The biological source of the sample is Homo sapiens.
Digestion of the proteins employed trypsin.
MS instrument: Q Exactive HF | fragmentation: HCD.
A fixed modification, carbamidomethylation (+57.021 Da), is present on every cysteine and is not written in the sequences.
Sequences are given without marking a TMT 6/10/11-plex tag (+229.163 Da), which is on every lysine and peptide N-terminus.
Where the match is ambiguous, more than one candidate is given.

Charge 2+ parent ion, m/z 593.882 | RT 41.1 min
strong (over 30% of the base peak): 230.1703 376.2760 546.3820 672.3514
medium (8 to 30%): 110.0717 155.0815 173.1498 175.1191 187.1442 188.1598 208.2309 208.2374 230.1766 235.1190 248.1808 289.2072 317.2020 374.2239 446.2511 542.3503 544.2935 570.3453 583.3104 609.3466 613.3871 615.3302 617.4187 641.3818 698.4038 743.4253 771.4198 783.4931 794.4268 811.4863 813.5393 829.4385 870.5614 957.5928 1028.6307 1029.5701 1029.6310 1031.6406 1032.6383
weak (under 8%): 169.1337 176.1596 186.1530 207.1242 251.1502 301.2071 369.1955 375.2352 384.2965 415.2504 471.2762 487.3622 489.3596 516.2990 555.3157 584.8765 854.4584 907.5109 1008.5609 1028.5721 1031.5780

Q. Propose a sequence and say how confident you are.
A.
1) SGPVAGIK: 99%

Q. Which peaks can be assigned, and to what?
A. 376.2760 is y1 | 489.3596 is y2 | 546.3820 is y3 | 617.4187 is y4 | 813.5393 is y6 | 870.5614 is y7 | 317.2020 is b1 | 374.2239 is b2 | 471.2762 is b3 | 570.3453 is b4 | 641.3818 is b5 | 698.4038 is b6 | 811.4863 is b7 | 289.2072 is a1 | 542.3503 is a4 | 613.3871 is a5 | 783.4931 is a7 | 584.8765 is prec-H2O^2 | 230.1703 is intact tag